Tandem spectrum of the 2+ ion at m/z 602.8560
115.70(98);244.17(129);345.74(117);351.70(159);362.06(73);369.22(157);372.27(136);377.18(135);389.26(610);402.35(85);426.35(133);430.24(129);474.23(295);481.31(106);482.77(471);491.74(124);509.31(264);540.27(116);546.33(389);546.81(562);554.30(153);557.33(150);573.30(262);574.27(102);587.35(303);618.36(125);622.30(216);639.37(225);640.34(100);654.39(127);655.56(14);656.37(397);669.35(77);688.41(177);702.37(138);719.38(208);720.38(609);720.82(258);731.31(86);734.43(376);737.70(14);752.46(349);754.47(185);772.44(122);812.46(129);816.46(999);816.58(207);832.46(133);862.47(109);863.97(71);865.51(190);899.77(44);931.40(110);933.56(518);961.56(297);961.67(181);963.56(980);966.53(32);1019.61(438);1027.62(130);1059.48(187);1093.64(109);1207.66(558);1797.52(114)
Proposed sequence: IKFPTM[Oxidation]KVPK
Match confidence: more likely than not, 70%
Close rivals: -
Neutral mass: 1203.697 Da
Fragment annotation: y7 at 816.46, b3 at 389.26, a8 at 933.56, y9(2+) at 546.33, b5 at 587.35, b8 at 961.56, y6-NH3 at 702.37, y9-CH4SO at 1027.62, y2 at 244.17, y5 at 618.36

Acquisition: Sample: Homo sapiens. The sample: material: esophageal biopsy. Enzymatic digestion was performed using trypsin. Spectra were acquired on timsTOF Pro 2.